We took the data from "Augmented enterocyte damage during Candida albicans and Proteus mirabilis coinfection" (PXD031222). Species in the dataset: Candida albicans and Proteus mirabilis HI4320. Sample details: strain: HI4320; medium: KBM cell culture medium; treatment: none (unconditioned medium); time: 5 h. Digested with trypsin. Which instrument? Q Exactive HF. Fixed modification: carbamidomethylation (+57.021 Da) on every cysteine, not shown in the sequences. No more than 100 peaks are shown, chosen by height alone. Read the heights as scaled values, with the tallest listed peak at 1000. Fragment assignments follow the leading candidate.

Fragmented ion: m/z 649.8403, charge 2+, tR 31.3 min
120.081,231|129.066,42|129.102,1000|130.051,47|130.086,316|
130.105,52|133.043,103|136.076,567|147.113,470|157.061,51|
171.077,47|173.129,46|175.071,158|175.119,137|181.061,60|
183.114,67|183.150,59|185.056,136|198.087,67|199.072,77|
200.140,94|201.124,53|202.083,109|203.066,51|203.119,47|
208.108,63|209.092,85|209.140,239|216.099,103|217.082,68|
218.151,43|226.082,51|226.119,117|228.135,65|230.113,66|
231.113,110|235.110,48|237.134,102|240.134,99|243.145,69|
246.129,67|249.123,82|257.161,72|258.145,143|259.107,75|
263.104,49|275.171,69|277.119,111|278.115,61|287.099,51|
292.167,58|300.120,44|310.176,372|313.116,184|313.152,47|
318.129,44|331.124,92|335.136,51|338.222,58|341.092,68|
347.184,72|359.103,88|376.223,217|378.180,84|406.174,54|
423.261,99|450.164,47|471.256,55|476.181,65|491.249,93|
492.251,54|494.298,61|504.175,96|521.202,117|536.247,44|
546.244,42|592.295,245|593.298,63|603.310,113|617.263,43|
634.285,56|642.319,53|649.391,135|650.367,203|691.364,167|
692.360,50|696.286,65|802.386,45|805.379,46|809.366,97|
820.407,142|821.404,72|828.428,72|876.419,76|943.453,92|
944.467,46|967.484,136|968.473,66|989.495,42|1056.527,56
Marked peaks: y1 147.113 | y2 310.176 | y3 423.261 | y4 494.298 | y7 828.428 | y8 943.453 | y9 1056.527 | b2 243.145 | b4 471.256 | b6 642.319 | b7 805.379 | b8 876.419 | b9 989.495 | y1-H2O 129.102 | y1-NH3 130.086 | y2-H2O 292.167 | b2-NH3 226.119 | b3-H2O 338.222 | b6-NH3++ 313.152 | int. N(deam)GN 287.099 | int. GNY 335.136 | int. GNYA 406.174 | int. N(deam)GNY 450.164 | imm(Y) 136.076 | y1-H2O 13C 130.105
Possible sequences:
#1 KNLN(deam)GNYAIYK [99%]
Mods: deamidation on N4
Elemental formula: C59H91N15O18
Calculated mass: 1297.6667 Da
Precursor mass error: -0.5 ppm
Intensity explained: 37%
Backbone bonds with an ion: 8 of 10
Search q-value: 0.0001
Source protein: Cell division protein DamX (damX, B4F0B2)
Protein positions: 252-262
Protein's organism: Proteus mirabilis
Measured neutral mass: 1297.666 Da